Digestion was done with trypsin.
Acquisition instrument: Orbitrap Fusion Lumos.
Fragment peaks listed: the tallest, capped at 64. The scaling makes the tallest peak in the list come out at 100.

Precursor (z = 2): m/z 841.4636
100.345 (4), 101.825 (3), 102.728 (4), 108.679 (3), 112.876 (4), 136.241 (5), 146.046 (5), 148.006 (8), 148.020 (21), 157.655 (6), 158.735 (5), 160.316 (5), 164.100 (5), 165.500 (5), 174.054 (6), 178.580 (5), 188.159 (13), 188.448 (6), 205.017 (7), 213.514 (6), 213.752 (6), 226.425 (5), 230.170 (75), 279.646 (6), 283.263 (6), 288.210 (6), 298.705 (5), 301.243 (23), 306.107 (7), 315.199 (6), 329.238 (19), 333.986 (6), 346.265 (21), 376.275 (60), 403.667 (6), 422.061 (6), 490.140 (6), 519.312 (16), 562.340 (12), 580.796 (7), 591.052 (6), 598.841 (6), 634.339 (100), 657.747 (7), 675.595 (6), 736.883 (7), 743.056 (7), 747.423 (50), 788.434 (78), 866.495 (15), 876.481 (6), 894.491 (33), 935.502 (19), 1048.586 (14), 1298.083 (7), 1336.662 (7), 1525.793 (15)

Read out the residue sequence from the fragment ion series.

Charge 2+ and m/z 841.4636 put the neutral mass of the precursor at 1680.913 Da.

Series: y; read from: C-terminus; start: water plus a proton (19.018):
y1 376.275: +357.257 = K(+229.16)
y ion 562.340: +186.065 = a gap that fits W, or A + D, or E + G (order open)
y ion 788.434: +226.094 = a gap that fits E + P (order open)
y ion 935.502: +147.068 = F
y ion 1048.586: +113.084 = L/I
Intact peptide (MH+) less the final y ion: 633.33 = a stretch of undetermined residues

b fragments, read from the N-terminus, starting with one proton (1.007):
b1 329.238: +328.231 = V with the terminal +229.16
b2 519.312: +190.074 = W(+3.99)
b3 634.339: +115.027 = D
b4 747.423: +113.084 = L/I
b5 894.491: +147.068 = F

So far the sequence reads (tmt)-VW(kyn)DLF<226.094><186.065>K(tmt), with masses in place of the unread parts. Read L as L or I.

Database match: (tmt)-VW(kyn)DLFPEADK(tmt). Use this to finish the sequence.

PE weighs 226.095, for the gap of 226.094.
AD weighs 186.064, for the gap of 186.065.
Peptide mass: 1680.913 Da (calculated).

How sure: probable, 90%
Peaks accounted for: b3 (634.339) | y5 (788.434) | cleaved tag (230.170) | y1 (376.275) | b4 (747.423) | b5 (894.491) | a1 (301.243) | b1 (329.238) | y6 (935.502) | b2 (519.312) | a5 (866.495) | y7 (1048.586) | y3 (562.340) | y9-NH3 (1336.662) | internal W(kyn)D (306.107) | b5-H2O (876.481)